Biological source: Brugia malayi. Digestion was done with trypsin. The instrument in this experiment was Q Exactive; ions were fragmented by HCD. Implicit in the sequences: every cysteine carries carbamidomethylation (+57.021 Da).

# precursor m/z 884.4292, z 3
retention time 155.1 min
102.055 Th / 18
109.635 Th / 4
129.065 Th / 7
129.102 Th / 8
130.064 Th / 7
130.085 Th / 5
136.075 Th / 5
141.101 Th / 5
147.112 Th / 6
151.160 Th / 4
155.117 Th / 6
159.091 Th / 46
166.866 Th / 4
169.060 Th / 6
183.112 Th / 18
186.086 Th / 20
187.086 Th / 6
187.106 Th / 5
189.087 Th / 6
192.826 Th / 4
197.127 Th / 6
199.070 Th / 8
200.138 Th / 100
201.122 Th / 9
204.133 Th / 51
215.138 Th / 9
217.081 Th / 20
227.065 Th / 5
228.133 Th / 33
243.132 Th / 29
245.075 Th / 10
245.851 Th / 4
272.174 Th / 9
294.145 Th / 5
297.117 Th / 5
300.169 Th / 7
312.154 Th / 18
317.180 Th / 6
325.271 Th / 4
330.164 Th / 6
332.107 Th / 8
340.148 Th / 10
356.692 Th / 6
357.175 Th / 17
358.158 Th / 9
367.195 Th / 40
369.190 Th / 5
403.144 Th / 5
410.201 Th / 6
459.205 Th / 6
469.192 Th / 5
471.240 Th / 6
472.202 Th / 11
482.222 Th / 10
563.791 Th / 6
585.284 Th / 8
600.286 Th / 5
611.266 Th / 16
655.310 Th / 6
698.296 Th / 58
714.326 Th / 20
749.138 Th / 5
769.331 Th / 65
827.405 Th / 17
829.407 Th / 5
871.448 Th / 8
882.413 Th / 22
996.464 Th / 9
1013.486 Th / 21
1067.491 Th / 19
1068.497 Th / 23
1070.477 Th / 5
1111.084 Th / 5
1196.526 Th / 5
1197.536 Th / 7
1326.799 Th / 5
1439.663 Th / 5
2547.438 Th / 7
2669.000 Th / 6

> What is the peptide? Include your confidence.
1) NIEDIELWLSELEGQLASEDYGK 0.99

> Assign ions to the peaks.
a2 = 200.138, y7 = 769.331, y6 = 698.296, y2 = 204.133, imm W = 159.091, y3 = 367.195, b2 = 228.133, int IE = 243.132, y10 iso1 = 1068.497, y8 = 882.413, b8 = 1013.486, b6 = 714.326, int SE = 217.081, int GQ = 186.086, y10 = 1067.491, int LS-H2O = 183.112, imm E = 102.055, int LSE-H2O = 312.154, b7 = 827.405, b3 = 357.175, y5 = 611.266, b4 = 472.202, y4 = 482.222, b3-NH3 = 340.148, int ED = 245.075, int LS = 201.122, b8-NH3 = 996.464, int LW-CO = 272.174, int IED = 358.158, int IE-CO = 215.138, int SED = 332.107, y1-H2O = 129.102, b5 = 585.284, int SE-H2O = 199.070, int LW = 300.169, y11 iso1 = 1197.536, int LSE = 330.164, y1 = 147.112, int IEDI = 471.240, int SE-CO = 189.087, int SELE = 459.205, y12²⁺ = 655.310, imm Y = 136.075, y2-NH3 = 187.106, int ED-H2O = 227.065, int ASED = 403.144, y1-NH3 = 130.085, y11 = 1196.526

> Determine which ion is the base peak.
The ion at m/z 200.138 is a2, corresponding to the first 2 residues (NI), charge 1+, minus CO.

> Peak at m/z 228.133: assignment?
m/z 228.133 represents b2, namely the first 2 residues (NI), charge 1+.

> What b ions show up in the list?
b2, b3, b4, b5, b6, b7 and b8.

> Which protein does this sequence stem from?
BMA-SPC-1 (Bma-spc-1, A0A0H5S2L4), residues 703 to 725.